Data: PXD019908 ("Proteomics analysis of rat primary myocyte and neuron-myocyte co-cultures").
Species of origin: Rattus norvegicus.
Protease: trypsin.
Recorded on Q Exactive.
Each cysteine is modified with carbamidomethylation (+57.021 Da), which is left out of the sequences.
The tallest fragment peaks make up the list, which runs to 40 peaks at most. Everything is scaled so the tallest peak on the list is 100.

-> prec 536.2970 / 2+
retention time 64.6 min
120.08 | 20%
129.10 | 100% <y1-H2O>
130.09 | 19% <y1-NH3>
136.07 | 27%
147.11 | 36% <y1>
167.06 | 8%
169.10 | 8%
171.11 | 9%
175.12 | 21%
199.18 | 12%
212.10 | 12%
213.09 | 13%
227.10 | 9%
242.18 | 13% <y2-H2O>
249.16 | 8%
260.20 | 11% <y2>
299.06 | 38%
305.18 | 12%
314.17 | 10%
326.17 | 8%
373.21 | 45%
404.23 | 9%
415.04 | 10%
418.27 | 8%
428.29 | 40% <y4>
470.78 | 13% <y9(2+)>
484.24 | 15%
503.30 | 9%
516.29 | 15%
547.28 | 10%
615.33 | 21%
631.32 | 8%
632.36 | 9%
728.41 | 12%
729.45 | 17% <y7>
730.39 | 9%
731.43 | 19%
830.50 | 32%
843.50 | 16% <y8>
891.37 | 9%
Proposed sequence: MPNSTIPALK
Posterior probability: 98%
Next best: none found
Molecular formula: C47H82N12O14S
Calculated monoisotopic mass: 1070.5794 Da
Intensity explained: 37%
Bonds covered: 6 of 9
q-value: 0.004
Organism: Rattus norvegicus
Order not shown by the fragments: S4-I6, P7-A8